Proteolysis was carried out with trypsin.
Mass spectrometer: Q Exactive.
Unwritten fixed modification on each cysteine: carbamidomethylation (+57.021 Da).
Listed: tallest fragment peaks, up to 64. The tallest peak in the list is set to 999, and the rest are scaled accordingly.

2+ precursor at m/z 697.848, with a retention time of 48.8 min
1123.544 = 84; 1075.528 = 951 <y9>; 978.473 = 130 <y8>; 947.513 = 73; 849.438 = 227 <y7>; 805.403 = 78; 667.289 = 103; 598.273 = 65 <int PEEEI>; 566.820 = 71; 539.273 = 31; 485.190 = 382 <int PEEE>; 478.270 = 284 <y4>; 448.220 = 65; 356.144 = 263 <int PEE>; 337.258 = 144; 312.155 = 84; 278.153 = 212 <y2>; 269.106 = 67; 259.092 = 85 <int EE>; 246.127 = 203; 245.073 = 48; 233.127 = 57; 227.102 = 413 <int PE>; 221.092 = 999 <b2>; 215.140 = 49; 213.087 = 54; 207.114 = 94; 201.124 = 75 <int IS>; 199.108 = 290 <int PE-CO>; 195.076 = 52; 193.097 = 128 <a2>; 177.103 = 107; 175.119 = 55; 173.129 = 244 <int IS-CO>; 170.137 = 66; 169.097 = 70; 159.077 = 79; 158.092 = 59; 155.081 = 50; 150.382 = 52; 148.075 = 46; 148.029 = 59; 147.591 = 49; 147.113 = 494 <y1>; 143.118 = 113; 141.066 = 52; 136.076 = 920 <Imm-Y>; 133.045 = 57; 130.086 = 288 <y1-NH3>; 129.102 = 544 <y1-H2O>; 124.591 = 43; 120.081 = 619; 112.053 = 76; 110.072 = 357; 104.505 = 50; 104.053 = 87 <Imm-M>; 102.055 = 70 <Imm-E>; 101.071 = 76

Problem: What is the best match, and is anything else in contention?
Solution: YGVPEEEISLMK
Estimated confidence: very strong
Also possible: none

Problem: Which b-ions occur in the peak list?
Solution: b2.

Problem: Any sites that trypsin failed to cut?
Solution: No missed sites.

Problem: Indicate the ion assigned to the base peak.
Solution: The peak at m/z 221.092 belongs to b2, i.e. the first 2 residues (YG), charge 1+.